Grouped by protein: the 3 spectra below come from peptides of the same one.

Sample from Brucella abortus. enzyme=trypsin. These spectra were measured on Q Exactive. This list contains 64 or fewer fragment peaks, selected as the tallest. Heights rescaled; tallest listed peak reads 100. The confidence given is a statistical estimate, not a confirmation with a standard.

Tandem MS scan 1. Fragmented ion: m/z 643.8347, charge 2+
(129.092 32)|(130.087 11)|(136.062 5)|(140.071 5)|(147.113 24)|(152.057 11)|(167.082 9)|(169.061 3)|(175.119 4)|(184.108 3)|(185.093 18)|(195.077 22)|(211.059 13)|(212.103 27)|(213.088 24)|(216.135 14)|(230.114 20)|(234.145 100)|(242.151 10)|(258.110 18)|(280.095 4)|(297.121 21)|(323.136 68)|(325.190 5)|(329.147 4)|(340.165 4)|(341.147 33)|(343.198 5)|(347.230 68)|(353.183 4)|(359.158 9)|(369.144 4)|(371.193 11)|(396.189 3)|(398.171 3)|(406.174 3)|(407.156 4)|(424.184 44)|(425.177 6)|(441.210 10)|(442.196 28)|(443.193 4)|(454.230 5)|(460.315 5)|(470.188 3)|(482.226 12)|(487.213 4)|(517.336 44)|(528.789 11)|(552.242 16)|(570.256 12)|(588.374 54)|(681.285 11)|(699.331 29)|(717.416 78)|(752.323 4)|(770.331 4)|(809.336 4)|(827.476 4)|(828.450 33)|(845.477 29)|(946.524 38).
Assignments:
  130.09 y1-NH3+
  147.11 y1+
  185.09 a2+
  195.08 b2-H2O+
  212.10 int(TQ-H2O)
  213.09 b2+
  216.14 y2-H2O+
  230.11 int(TQ)
  234.15 y2+
  242.15 int(AGI)
  258.11 int(QE)
  323.14 b3-H2O+
  329.15 int(QEA)
  341.15 b3+
  347.23 y3+
  359.16 int(TQE)
  371.19 int(EAGI)
  424.18 b4-H2O+
  442.20 b4+
  460.32 y4+
  487.21 int(QTQE)
  517.34 y5+
  528.79 y10-H2O++
  552.24 b5-H2O+
  570.26 b5+
  588.37 y6+
  681.29 b6-H2O+
  717.42 y7+
  752.32 b7-H2O+
  770.33 b7+
  828.45 y8-NH3+
  845.48 y8+
  946.52 y9+
Rank 1: (pyro)-QTQTQEAGIISK
Estimated confidence: 99%

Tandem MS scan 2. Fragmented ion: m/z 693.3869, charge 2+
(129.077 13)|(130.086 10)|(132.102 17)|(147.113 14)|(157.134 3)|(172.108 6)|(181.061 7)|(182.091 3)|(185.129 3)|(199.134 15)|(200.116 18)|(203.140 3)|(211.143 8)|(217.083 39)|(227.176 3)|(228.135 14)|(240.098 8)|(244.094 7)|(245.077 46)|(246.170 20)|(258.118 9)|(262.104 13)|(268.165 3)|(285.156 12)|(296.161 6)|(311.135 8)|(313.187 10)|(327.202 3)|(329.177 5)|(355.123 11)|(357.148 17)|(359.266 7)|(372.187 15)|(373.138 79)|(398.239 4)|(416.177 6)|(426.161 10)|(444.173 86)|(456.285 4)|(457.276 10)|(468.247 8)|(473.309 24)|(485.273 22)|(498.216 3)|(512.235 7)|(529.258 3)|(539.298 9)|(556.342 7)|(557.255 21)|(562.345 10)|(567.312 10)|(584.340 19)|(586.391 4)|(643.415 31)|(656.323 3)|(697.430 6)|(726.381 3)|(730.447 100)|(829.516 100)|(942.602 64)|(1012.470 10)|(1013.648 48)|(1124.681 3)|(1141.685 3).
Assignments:
  130.09 y1-NH3+
  147.11 y1+
  157.13 int(AL-CO)
  185.13 int(AL)
  217.08 a2+
  228.14 int(IN)
  245.08 b2+
  285.16 int(GIN)
  313.19 int(QAL)
  327.20 int(NIV)
  355.12 b3-H2O+
  359.27 y3+
  372.19 int(SGIN)
  373.14 b3+
  398.24 int(GINI)
  416.18 a4+
  426.16 b4-H2O+
  444.17 b4+
  456.29 y4-NH3+
  473.31 y4+
  557.26 b5+
  562.35 y11-H2O++
  586.39 y5+
  643.42 y6+
  656.32 b6+
  730.45 y7+
  829.52 y8+
  942.60 y9+
Rank 1: DEQALVSGINIVK
Estimated confidence: 99%

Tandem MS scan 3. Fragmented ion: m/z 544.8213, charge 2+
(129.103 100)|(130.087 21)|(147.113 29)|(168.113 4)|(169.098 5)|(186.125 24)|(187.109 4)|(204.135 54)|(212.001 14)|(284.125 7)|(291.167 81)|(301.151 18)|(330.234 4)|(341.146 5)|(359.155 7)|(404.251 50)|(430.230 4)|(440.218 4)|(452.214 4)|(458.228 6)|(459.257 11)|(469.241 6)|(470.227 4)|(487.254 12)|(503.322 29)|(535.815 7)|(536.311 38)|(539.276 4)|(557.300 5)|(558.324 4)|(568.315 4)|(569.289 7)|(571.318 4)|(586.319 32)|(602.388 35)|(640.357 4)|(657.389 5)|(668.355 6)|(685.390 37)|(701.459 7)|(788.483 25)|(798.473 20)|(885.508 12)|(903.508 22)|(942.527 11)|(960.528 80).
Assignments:
  129.10 y1-H2O+
  130.09 y1-NH3+
  147.11 y1+
  168.11 b2-H2O+
  169.10 b2-NH3+
  186.13 b2+
  187.11 y2-NH3+
  204.14 y2+
  284.13 b3-NH3+
  291.17 y3+
  301.15 b3+
  359.16 int(GDSV)
  404.25 y4+
  459.26 a5+
  469.24 b5-H2O+
  470.23 b5-NH3+
  487.25 b5+
  503.32 y5+
  535.82 p-H2O++
  536.31 p-NH3++
  558.32 a6+
  568.32 b6-H2O+
  569.29 b6-NH3+
  586.32 b6+
  602.39 y6+
  657.39 a7+
  668.36 b7-NH3+
  685.39 b7+
  701.46 y7+
  788.48 y8+
  798.47 b8+
  885.51 b9+
  903.51 y9+
  942.53 b10+
  960.53 y10+
Rank 1: KGDSVVVLSGK
Estimated confidence: 99%

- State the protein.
  Large ribosomal subunit protein uL24 (rplX, Q57CR9).

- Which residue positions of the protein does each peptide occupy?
  KGDSVVVLSGK (6-16), DEQALVSGINIVK (31-43), QTQTQEAGIISK (48-59).

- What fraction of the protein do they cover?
  36 of 103 residues (35%).